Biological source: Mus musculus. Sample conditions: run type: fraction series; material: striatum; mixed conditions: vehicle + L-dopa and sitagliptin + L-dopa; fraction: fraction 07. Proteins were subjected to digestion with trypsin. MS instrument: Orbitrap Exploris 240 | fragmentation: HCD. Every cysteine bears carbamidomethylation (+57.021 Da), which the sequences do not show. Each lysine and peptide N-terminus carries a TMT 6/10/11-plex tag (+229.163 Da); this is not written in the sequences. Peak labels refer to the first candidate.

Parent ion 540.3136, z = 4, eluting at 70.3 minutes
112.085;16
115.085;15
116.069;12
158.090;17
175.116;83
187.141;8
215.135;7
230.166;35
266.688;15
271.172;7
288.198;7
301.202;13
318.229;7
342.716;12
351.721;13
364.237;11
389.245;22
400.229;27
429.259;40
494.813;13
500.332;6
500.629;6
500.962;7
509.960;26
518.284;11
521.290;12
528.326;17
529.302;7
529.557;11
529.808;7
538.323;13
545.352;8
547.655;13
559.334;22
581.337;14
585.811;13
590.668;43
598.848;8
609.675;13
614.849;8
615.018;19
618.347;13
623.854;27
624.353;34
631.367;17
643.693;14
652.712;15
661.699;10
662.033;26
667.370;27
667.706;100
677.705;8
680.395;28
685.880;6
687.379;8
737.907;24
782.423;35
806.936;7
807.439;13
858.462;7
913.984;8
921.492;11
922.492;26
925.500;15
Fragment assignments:
| m/z | ion |
|---|---|
| 112.085 | Imm-R-NH3 |
| 158.090 | y1-NH3 |
| 175.116 | y1 |
| 187.141 | int(TL-CO) |
| 215.135 | int(TL) |
| 230.166 | intact tag |
| 271.172 | y2-NH3 |
| 288.198 | y2 |
| 301.202 | b1 |
| 342.716 | b4²⁺ |
| 389.245 | y3 |
| 400.229 | b5²⁺ |
| 429.259 | b2 |
| 494.813 | y6²⁺ |
| 500.332 | a3 |
| 509.960 | b9³⁺ |
| 518.284 | y4 |
| 521.290 | b7²⁺ |
| 528.326 | b3 |
| 547.655 | b10³⁺ |
| 559.334 | y7²⁺ |
| 585.811 | b8²⁺ |
| 590.668 | b11³⁺ |
| 614.849 | y8-H2O²⁺ |
| 623.854 | y8²⁺ |
| 624.353 | b12³⁺ |
| 631.367 | y5 |
| 680.395 | y9²⁺ |
| 737.907 | y10²⁺ |
| 782.423 | b5-NH3 |
| 807.439 | y11-NH3²⁺ |
ID: AQVRDLEEKLETLR (confidence 99%)
Modified residues: only the fixed ones; Formula: C88[13C]8H166N24[15N]2O29; Error: -12.5 ppm; Intensity explained: 58%; Bonds covered: 13 of 13; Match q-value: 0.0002; Species: Mus musculus; Residues whose order the peaks leave open: none